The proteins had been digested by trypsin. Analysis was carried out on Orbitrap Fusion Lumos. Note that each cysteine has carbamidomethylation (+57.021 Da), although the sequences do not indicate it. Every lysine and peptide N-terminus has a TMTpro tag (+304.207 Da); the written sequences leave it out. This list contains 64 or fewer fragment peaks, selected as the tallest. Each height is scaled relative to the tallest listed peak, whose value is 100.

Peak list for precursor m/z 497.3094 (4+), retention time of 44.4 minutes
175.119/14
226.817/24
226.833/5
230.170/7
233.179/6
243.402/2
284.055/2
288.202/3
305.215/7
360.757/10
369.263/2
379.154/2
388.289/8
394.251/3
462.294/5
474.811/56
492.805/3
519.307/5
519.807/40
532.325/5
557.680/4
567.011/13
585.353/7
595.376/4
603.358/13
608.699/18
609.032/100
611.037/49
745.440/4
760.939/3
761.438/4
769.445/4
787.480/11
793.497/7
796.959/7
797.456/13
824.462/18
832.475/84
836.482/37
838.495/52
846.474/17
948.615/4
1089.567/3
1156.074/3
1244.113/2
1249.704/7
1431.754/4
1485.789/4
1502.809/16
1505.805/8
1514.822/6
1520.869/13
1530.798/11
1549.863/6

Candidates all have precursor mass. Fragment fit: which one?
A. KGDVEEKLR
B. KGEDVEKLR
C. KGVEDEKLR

Selected: B, KGEDVEKLR. Totals of matched b and y ions: 6 for A, 11 for B and 6 for C.

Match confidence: 0.99
Annotated peaks:
| m/z | ion |
|---|---|
| 474.811 | y5++ |
| 519.807 | b4++ |
| 175.119 | y1 |
| 567.011 | b7+++ |
| 360.757 | y3++ |
| 1249.704 | y8 |
| 305.215 | tag ion |
| 532.325 | y6++ |
| 462.294 | b3++ |
| 948.615 | y5 |
| 492.805 | precursor-H2O++++ |
| 288.202 | y2 |
| 369.263 | b1++ |